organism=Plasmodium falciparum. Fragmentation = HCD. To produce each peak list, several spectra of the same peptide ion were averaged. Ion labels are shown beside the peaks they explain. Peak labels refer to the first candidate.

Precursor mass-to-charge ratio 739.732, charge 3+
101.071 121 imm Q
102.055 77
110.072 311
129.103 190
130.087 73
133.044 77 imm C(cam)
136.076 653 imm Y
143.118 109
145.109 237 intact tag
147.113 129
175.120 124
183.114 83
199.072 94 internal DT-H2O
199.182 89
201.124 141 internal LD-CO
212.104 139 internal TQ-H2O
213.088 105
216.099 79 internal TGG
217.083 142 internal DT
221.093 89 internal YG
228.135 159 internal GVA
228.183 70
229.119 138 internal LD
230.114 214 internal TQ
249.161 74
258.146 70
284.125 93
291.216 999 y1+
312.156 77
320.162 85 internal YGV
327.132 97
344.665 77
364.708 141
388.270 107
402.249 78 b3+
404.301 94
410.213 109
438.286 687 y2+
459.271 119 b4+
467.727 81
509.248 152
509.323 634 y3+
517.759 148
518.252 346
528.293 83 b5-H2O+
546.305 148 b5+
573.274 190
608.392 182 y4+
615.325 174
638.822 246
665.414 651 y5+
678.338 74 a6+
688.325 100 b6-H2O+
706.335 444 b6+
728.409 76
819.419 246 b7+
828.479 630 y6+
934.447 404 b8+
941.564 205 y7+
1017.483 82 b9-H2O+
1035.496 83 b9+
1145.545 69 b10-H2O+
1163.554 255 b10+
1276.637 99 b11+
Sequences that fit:
1. (itraq4)-VTGGSC(cam)LDTQLIYGVAFK(itraq4) - confident
Modifications: an iTRAQ 4-plex tag on the N-terminus, carbamidomethylation on C6 and an iTRAQ 4-plex tag on K18
Theoretical neutral mass: 2216.1755 Da
Share of listed intensity explained: 70%
Backbone bonds with an ion: 15 of 17
Protein: T-complex protein 1 subunit eta (MAL3P3.6, O77323)
Taxon: Plasmodium falciparum